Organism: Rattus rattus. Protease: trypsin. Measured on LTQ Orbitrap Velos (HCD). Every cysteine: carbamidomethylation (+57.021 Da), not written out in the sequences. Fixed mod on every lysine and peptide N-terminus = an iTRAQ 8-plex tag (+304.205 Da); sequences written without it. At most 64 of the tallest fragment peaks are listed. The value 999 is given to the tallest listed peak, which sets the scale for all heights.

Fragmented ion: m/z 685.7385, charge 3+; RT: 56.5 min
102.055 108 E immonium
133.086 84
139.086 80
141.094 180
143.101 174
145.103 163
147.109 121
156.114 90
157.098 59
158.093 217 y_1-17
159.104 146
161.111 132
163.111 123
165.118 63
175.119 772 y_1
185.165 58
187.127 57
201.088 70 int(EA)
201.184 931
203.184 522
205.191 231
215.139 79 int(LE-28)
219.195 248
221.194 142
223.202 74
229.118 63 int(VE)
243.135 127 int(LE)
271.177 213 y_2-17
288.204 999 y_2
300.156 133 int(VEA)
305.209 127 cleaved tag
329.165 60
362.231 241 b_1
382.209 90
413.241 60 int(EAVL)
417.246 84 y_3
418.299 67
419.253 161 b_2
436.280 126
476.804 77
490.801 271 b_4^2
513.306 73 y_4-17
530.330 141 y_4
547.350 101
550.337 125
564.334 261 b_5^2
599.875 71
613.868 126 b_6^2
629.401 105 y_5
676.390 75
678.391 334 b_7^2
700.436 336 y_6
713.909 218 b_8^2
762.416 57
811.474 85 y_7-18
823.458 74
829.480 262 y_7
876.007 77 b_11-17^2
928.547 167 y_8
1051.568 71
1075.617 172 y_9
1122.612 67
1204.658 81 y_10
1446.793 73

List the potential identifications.
1. GGKEFVEAVLELR (prob. 0.99)

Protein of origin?
Core histone macro-H2A.1 (Macroh2a1, Q02874, Rattus norvegicus), residues 233 to 245.

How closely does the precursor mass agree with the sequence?
With a calculated m/z of 685.7401, the error comes to -2.4 ppm.

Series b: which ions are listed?
b1, b2, b4, b5, b6, b7 and b8.

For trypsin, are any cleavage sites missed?
1 (after K3).